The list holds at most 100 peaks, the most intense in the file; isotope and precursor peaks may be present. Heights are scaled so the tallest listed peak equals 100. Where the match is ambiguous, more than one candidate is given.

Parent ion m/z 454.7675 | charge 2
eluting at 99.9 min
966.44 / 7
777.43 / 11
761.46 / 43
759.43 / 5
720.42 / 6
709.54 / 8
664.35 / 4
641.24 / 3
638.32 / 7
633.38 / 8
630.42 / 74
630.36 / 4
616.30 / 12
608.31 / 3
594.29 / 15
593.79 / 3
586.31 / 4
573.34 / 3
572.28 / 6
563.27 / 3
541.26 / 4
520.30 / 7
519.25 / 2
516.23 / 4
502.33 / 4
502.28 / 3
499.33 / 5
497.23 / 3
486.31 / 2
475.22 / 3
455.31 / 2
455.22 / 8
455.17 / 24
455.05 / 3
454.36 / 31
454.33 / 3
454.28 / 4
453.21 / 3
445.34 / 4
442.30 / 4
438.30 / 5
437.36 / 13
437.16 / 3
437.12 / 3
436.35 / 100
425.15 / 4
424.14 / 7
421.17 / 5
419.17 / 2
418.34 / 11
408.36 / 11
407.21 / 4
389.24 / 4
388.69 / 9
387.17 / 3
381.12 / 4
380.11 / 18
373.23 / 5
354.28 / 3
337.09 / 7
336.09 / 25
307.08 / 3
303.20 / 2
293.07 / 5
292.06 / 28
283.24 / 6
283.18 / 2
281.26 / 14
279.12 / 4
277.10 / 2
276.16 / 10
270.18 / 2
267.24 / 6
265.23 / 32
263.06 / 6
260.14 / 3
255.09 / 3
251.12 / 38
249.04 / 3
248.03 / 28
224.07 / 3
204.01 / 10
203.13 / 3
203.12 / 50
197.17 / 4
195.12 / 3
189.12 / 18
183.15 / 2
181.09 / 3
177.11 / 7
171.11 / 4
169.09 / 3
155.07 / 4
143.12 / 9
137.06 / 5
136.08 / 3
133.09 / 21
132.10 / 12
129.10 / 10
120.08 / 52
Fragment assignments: {"630.42": "y6", "120.08": "Imm-F", "761.46": "y7", "251.12": "a2", "189.12": "y2", "132.10": "y1", "777.43": "b7", "276.16": "y3", "633.38": "b5", "520.30": "b4", "720.42": "b6", "373.23": "int. MKI", "759.43": "b7-H2O", "442.30": "int. KILS", "171.11": "y2-H2O", "502.33": "y5", "389.24": "y4", "279.12": "b2", "407.21": "b3", "502.28": "b4-H2O", "486.31": "int. MKIL"}
Matches:
* FMKILSGL [99%]
Molecular formula: C43H73N9O10S
Error: +0.4 ppm
Explained intensity: 31%
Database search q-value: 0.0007
Species: Homo sapiens
Measured neutral mass: 907.520 Da
Residues the ladder does not order: none

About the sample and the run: The analysed material came from Homo sapiens. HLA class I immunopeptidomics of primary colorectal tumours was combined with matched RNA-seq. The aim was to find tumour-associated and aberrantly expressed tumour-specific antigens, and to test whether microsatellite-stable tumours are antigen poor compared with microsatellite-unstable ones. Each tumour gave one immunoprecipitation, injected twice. Sample conditions: material: primary tumor tissue (colon); clinical group: colorectal adenocarcinoma; extract: HLA class I peptides (W6/32 immunoprecipitation). Was there a digestion step? No, the peptides were measured without protease treatment. These spectra were measured on Orbitrap Ascend.